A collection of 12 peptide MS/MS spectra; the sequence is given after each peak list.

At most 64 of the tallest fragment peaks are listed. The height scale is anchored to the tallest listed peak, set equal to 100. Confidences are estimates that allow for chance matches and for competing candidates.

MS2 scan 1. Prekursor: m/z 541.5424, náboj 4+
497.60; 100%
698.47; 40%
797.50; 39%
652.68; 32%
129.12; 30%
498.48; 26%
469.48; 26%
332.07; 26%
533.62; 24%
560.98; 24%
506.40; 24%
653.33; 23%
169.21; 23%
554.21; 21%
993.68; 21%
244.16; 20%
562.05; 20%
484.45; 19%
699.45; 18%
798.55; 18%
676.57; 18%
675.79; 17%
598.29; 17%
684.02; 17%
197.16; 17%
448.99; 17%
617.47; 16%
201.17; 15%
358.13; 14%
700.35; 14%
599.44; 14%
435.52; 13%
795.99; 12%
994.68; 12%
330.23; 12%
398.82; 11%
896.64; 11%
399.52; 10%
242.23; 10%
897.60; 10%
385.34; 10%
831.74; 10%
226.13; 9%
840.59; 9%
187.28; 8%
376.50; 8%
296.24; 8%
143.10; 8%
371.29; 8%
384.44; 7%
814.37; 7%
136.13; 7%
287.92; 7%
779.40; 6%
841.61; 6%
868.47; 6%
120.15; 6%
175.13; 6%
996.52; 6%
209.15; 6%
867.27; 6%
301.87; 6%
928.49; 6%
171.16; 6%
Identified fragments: 129.12 [y1-H2O], 242.23 [b2], 244.16 [y2], 332.07 [y9 3+], 371.29 [b3], 399.52 [y7 2+], 448.99 [y8 2+], 469.48 [y4], 484.45 [b4], 497.60 [y9 2+], 560.98 [y14 3+], 598.29 [b5], 684.02 [b11 2+], 698.47 [y6], 699.45 [y6 13C], 779.40 [y7-H2O], 797.50 [y7], 798.55 [y7 13C], 840.59 [y14 2+], 896.64 [y8 or b15 2+], 993.68 [y9], 994.68 [y9 13C]
Sequence: IKELNNTC[+125.0477]EPVVTQPKPK
Confidence: fairly confident, 90%
Other contenders: none in contention
Measured neutral mass: 2162.140 Da

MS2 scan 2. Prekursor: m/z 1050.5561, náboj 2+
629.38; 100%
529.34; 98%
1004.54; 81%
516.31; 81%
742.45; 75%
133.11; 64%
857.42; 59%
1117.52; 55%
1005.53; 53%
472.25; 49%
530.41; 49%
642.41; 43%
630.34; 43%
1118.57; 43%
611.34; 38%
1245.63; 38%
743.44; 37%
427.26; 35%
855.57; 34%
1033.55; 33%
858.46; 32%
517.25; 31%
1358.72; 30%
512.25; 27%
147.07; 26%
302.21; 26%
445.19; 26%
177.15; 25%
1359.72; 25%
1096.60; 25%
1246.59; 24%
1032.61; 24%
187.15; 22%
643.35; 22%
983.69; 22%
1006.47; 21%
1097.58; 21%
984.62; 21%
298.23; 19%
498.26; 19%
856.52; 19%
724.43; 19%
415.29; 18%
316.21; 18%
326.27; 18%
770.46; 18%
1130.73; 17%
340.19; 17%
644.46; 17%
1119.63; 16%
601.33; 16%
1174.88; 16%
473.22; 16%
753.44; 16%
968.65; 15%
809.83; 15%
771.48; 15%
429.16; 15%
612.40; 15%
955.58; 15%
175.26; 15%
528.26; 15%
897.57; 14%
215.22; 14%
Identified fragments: 147.07 [y1], 187.15 [a2], 215.22 [b2], 298.23 [b3-H2O], 316.21 [b3], 427.26 [b4-H2O], 445.19 [b4], 472.25 [y3], 473.22 [y3 13C], 498.26 [b5-H2O], 512.25 [y4-NH3], 516.31 [b5], 517.25 [b5 13C], 529.34 [y4], 601.33 [a6], 611.34 [b6-H2O], 612.40 [b6-H2O 13C], 629.38 [b6], 630.34 [b6 13C], 642.41 [y5], 643.35 [y5 13C], 724.43 [b7-H2O], 742.45 [b7], 743.44 [b7 13C], 753.44 [y6-NH3], 770.46 [y6], 855.57 [b8], 856.52 [b8 13C], 857.42 [y7], 858.46 [y7 13C], 955.58 [a9], 983.69 [b9], 1004.54 [y8], 1005.53 [y8 13C], 1096.60 [b10], 1097.58 [b10 13C], 1117.52 [y9], 1118.57 [y9 13C], 1245.63 [y10], 1246.59 [y10 13C], 1358.72 [y11], 1359.72 [y11 13C]
Sequence: DVTEALILQLFSQIGPC[+125.0477]K
Confidence: fairly confident, 90%
Other contenders: none in contention
Measured neutral mass: 2099.098 Da

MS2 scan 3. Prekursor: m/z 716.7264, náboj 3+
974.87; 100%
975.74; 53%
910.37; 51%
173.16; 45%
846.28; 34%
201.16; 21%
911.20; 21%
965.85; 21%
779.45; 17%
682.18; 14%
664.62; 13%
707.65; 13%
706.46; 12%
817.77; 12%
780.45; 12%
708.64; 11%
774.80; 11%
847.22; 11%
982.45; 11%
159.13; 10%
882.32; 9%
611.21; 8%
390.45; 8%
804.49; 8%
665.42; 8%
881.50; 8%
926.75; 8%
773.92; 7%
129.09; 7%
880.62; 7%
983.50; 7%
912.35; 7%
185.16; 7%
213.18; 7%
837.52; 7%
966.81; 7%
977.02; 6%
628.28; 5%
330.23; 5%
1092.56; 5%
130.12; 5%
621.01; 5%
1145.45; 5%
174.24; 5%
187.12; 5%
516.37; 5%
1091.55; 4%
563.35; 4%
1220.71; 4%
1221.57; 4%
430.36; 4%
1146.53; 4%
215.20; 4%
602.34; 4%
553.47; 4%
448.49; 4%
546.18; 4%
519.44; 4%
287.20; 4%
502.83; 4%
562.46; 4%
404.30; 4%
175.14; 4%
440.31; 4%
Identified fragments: 129.09 [y1-H2O], 159.13 [y3 2+], 173.16 [a2], 187.12 [y2-NH3], 201.16 [b2], 330.23 [b3], 440.31 [b5-H2O], 602.34 [b7], 611.21 [y11 2+], 682.18 [y13 2+], 773.92 [y15 2+], 817.77 [y16 2+], 846.28 [y17 2+], 881.50 [y18 2+], 910.37 [y19 2+], 965.85 [y20-H2O 2+ or y20-NH3 2+], 974.87 [y20 2+], 1220.71 [y11], 1221.57 [y11 13C]
Sequence: TVEGAGSIAAATGFVKKDQLGK
Confidence: fairly confident, 90%
Other contenders: none in contention
Chemical formula: C94H158N26O31
Calculated mass: 2147.1586 Da
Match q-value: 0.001
Measured neutral mass: 2147.157 Da
Order taken from the database: T1-V2, I8-A9, T12-Q19, L20-K22

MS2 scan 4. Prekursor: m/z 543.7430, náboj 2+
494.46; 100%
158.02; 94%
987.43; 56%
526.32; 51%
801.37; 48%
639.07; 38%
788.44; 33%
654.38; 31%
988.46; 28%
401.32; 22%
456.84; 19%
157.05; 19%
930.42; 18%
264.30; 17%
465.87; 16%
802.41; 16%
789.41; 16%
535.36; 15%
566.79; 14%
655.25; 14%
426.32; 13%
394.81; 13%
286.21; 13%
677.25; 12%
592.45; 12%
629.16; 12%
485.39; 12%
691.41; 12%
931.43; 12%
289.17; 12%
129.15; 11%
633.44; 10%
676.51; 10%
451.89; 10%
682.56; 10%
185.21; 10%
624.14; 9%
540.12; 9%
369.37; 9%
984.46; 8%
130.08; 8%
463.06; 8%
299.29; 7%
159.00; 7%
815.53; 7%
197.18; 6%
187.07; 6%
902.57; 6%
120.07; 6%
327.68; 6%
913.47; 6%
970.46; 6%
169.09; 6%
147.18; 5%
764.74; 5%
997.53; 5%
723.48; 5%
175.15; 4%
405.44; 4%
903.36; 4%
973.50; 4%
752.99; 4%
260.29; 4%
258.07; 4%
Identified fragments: 120.07 [Imm-F], 129.15 [a2], 157.05 [b2], 158.02 [y1-NH3], 175.15 [y1], 258.07 [a3], 286.21 [b3], 289.17 [y2], 327.68 [y4 2+], 401.32 [y5 2+], 426.32 [y3], 456.84 [b7 2+ or y6-H2O 2+], 465.87 [y6 2+], 494.46 [y7 2+], 654.38 [y4], 655.25 [y4 13C], 801.37 [y5], 802.41 [y5 13C], 913.47 [y6-NH3], 930.42 [y6], 931.43 [y6 13C], 970.46 [y7-NH3], 987.43 [y7], 988.46 [y7 13C]
Sequence: VGEFC[+125.0477]HNR
Confidence: fairly confident, 90%
Other contenders: none in contention
Measured neutral mass: 1085.471 Da

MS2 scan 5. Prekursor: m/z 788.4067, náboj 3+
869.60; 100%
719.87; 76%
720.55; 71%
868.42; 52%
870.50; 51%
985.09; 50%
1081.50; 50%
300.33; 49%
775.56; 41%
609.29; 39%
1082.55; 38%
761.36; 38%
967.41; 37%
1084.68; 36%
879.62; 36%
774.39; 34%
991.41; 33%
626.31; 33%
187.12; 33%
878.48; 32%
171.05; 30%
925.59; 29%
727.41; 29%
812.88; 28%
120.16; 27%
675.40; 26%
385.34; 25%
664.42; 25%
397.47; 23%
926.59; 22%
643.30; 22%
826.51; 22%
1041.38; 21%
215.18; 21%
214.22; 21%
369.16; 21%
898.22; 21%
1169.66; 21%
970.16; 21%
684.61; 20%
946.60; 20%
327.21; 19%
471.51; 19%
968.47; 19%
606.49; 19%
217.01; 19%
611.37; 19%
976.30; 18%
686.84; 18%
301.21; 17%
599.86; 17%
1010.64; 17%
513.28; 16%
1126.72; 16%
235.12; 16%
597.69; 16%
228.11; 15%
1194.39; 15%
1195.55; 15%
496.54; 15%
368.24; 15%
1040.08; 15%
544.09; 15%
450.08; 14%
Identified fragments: 120.16 [Imm-F], 171.05 [b2], 609.29 [b6-NH3], 626.31 [b6], 719.87 [y11 2+], 812.88 [y13 2+], 868.42 [y6], 869.60 [y14 2+], 925.59 [b9], 926.59 [b9 13C], 967.41 [y7], 968.47 [y7 13C], 976.30 [y16 2+], 1081.50 [y8], 1082.55 [y8 13C], 1169.66 [b11]
Sequence: LGEINVIGEPFLNVNC[+125.0477]EHIK
Confidence: fairly confident, 90%
Other contenders: none in contention
Measured neutral mass: 2362.198 Da

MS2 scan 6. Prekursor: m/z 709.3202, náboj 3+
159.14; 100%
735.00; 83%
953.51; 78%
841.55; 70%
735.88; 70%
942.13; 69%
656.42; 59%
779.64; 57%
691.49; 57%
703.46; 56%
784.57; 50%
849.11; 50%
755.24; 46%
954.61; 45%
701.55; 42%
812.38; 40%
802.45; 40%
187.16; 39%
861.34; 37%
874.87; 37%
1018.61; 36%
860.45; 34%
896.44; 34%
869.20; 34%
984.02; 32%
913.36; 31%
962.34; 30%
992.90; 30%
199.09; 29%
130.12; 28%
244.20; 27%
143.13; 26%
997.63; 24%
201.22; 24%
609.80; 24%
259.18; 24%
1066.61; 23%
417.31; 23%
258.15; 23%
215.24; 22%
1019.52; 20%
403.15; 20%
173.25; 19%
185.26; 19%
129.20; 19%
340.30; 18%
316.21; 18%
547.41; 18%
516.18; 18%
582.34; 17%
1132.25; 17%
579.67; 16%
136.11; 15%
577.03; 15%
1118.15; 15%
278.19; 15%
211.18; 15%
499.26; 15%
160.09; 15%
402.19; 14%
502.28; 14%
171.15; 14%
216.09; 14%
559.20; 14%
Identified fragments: 143.13 [b2], 244.20 [b3], 402.19 [a5], 403.15 [y2], 559.20 [b6], 582.34 [y10-H2O 2+], 691.49 [y12 2+], 703.46 [parent-H2O 3+], 735.00 [y13 2+], 784.57 [y14 2+], 849.11 [y15 2+], 896.44 [y7], 913.36 [y16 2+], 942.13 [y17 2+], 953.51 [y8], 954.61 [y8 13C], 992.90 [y18 2+], 1066.61 [y9]
Sequence: AATGEEVSAEDLGGADLHC[+125.0477]R
Confidence: fairly confident, 90%
Other contenders: none in contention
Measured neutral mass: 2124.939 Da

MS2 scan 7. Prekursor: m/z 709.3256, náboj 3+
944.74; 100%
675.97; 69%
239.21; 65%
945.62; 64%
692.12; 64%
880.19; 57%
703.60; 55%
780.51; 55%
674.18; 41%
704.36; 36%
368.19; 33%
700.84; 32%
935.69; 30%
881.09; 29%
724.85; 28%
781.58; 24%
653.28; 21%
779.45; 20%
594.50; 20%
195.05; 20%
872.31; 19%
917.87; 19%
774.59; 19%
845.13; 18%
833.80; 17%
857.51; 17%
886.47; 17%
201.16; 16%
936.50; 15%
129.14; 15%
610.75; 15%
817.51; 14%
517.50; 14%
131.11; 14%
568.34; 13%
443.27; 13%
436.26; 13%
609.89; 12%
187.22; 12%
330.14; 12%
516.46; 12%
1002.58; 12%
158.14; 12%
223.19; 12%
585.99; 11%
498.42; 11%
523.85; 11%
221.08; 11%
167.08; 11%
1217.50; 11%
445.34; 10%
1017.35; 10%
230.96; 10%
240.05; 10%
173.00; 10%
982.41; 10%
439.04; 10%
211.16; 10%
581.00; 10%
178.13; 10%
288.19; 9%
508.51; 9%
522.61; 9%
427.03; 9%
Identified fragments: 211.16 [a2 or b4-H2O 2+], 239.21 [b2], 288.19 [y2], 368.19 [b3], 516.46 [y3 or y7 2+], 568.34 [b5], 581.00 [y8 2+], 674.18 [y10 2+ or b12 2+], 675.97 [y16 3+], 703.60 [parent-H2O 3+], 780.51 [y5 or b7], 880.19 [y14 2+], 935.69 [y15-H2O 2+], 944.74 [y15 2+], 1217.50 [y9]
Sequence: THEAEIVEGENHTYC[+125.0477]IR
Confidence: fairly confident, 90%
Other contenders: none in contention
Measured neutral mass: 2124.955 Da

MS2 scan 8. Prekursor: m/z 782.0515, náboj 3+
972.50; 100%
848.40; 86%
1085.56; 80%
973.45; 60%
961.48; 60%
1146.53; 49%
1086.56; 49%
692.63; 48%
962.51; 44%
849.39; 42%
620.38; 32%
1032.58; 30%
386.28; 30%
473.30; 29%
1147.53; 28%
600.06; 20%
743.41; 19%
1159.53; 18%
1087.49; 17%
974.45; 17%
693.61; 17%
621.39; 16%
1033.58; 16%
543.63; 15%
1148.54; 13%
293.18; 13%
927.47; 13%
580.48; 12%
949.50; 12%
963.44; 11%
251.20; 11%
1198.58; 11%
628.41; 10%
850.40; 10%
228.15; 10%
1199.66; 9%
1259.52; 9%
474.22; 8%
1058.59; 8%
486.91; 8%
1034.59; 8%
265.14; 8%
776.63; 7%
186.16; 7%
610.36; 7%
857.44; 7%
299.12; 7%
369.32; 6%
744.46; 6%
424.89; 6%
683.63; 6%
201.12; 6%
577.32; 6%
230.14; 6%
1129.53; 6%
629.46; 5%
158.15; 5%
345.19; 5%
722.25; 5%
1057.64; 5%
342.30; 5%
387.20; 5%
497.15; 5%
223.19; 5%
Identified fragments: 158.15 [y1-NH3], 223.19 [a2], 251.20 [b2], 369.32 [y3-NH3], 386.28 [y3], 387.20 [y3 13C], 424.89 [y6 2+], 473.30 [y4], 474.22 [y4 13C], 486.91 [b9 2+], 543.63 [b10 2+], 600.06 [b11 2+], 610.36 [b5-H2O], 620.38 [y5], 621.39 [y5 13C], 628.41 [b5], 629.46 [b5 13C], 692.63 [b13 2+], 743.41 [b6], 848.40 [y6], 849.39 [y6 13C], 857.44 [b8], 927.47 [b16-H2O 2+], 961.48 [y7], 962.51 [y7 13C], 972.50 [b9], 973.45 [b9 13C], 1032.58 [y8], 1033.58 [y8 13C], 1085.56 [b10 or b19 2+], 1129.53 [y9-NH3], 1146.53 [y9], 1147.53 [y9 13C], 1198.58 [b11], 1199.66 [b11 13C], 1259.52 [y10]
Sequence: HLYTLDGGDIINALC[+125.0477]FSPNR
Confidence: fairly confident, 90%
Other contenders: none in contention
Measured neutral mass: 2343.133 Da

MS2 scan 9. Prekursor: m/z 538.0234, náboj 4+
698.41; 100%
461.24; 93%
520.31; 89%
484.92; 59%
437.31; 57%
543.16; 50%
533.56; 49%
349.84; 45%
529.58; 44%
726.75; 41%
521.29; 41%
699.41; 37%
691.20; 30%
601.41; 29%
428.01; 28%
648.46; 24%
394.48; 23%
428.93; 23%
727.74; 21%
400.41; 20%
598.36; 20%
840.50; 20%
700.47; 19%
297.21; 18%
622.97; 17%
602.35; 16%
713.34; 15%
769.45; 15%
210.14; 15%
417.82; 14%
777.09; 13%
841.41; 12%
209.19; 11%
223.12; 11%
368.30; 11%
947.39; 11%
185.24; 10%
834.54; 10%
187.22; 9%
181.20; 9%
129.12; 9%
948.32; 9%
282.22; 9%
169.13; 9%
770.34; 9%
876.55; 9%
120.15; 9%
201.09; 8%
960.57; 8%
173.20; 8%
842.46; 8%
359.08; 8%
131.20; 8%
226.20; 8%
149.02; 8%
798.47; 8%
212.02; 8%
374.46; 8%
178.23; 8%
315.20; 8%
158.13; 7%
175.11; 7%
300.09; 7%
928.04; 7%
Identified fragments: 149.02 [b3 2+], 158.13 [y1-NH3], 175.11 [y1], 181.20 [a2], 209.19 [b2], 300.09 [b7 2+], 417.82 [b9 2+], 437.31 [b13 3+], 461.24 [b14 3+], 484.92 [b15 3+ or y8 2+], 543.16 [b11 2+], 598.36 [b7], 601.41 [y4], 691.20 [b14 2+], 698.41 [y5], 699.41 [y5 13C], 726.75 [b15 2+ or y12 2+], 769.45 [y6], 770.34 [y6 13C], 834.54 [b9], 840.50 [y7], 841.41 [y7 13C], 947.39 [b10]
Sequence: HASGGSTVHIHPQAAPVVC[+125.0477]R
Confidence: fairly confident, 90%
Other contenders: none in contention
Measured neutral mass: 2148.064 Da

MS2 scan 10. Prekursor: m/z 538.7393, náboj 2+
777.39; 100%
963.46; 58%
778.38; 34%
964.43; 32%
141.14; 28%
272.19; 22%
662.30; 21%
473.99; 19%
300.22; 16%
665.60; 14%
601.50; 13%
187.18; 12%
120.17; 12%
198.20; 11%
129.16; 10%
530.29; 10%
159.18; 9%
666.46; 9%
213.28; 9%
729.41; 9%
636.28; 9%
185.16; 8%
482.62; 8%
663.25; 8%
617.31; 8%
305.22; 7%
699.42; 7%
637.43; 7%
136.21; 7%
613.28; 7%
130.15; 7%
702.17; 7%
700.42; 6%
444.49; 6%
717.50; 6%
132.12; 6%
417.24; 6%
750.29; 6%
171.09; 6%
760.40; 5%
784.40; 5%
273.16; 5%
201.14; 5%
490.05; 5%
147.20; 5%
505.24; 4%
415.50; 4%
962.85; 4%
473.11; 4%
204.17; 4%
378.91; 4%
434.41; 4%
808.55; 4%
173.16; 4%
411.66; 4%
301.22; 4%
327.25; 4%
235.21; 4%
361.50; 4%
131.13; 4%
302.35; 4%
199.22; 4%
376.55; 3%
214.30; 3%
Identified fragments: 129.16 [y1-H2O], 147.20 [y1], 159.18 [Imm-W], 187.18 [y2-NH3], 204.17 [y2], 272.19 [a2], 300.22 [b2], 305.22 [y3], 417.24 [y4-NH3], 434.41 [y4], 482.62 [y7 2+], 662.30 [y5], 663.25 [y5 13C], 760.40 [y6-NH3], 777.39 [y6], 778.38 [y6 13C], 963.46 [y7], 964.43 [y7 13C]
Sequence: LWDC[+125.0477]ETGK
Confidence: fairly confident, 90%
Other contenders: none in contention
Measured neutral mass: 1075.464 Da

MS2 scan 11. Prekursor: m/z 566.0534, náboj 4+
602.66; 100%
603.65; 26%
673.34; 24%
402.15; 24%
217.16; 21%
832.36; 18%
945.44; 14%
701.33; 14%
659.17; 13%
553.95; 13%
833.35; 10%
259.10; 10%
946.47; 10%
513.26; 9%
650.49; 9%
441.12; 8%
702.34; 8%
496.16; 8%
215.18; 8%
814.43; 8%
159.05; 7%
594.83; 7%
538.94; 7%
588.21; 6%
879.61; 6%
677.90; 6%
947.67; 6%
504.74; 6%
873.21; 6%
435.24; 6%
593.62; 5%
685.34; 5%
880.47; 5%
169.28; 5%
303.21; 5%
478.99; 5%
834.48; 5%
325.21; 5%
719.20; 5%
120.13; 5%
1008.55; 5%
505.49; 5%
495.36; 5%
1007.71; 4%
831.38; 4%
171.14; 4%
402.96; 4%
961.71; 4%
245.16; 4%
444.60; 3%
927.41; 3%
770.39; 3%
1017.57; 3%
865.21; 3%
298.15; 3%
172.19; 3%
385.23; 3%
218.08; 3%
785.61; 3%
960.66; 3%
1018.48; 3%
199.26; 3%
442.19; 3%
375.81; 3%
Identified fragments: 120.13 [Imm-F], 217.16 [a2], 245.16 [b2], 303.21 [y2], 402.15 [y10 3+], 513.26 [y4], 553.95 [y9 2+], 602.66 [y10 2+], 650.49 [y5], 659.17 [y11 2+], 673.34 [y16 3+], 685.34 [b5], 814.43 [b6-H2O], 832.36 [b6], 833.35 [b6 13C], 879.61 [y7], 927.41 [b7-H2O], 945.44 [b7], 946.47 [b7 13C], 960.66 [y15 2+], 1007.71 [y8]
Sequence: MIPC[+125.0477]DFLIPVQTQHPIRK
Confidence: fairly confident, 90%
Other contenders: none in contention
Measured neutral mass: 2260.184 Da

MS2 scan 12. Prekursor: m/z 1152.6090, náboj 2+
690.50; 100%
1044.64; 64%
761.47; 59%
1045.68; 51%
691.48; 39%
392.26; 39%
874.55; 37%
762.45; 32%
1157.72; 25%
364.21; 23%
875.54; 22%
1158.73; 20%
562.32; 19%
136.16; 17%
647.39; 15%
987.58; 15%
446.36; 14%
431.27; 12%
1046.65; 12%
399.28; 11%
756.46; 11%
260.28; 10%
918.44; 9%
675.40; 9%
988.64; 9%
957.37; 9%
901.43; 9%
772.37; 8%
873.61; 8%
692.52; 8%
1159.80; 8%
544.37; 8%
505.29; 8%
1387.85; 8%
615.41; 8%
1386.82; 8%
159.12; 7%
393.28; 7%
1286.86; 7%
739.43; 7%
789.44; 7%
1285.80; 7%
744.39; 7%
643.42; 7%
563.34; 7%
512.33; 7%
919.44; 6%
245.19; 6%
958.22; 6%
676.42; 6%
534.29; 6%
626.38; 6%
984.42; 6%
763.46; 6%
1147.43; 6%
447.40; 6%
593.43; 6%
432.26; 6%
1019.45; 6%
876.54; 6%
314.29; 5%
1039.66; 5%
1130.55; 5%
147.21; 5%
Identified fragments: 147.21 [y1], 159.12 [Imm-W], 260.28 [y2], 364.21 [a2], 392.26 [b2], 393.28 [b2 13C], 446.36 [y3], 505.29 [b3], 534.29 [a4], 544.37 [b4-H2O], 562.32 [b4], 563.34 [b4 13C], 593.43 [y4], 643.42 [y11 2+], 647.39 [a5], 675.40 [b5], 690.50 [y5], 691.48 [y5 13C], 744.39 [y6-NH3], 761.47 [y6], 762.45 [y6 13C], 772.37 [b6-NH3], 789.44 [b6], 874.55 [y7], 875.54 [y7 13C], 901.43 [b7-NH3], 918.44 [b7], 919.44 [b7 13C], 957.37 [y17 2+], 987.58 [y8], 988.64 [y8 13C], 1019.45 [b8], 1044.64 [y9], 1045.68 [y9 13C], 1130.55 [b9-NH3], 1147.43 [b9], 1157.72 [y10], 1158.73 [y10 13C], 1285.80 [y11], 1386.82 [y12], 1387.85 [y12 13C]
Sequence: YC[+125.0477]IGLNETQLGIIAPFWLK
Confidence: fairly confident, 90%
Other contenders: none in contention
Measured neutral mass: 2303.203 Da

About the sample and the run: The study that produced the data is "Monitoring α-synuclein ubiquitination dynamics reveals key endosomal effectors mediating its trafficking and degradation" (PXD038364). Sample organism: Homo sapiens. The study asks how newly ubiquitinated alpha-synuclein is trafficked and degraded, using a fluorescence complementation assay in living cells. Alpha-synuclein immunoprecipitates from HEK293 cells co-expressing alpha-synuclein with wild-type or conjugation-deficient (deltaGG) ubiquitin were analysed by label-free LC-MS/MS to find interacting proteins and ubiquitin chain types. Proteolysis was carried out with trypsin. Expect fragment mass errors of up to 0.5 m/z.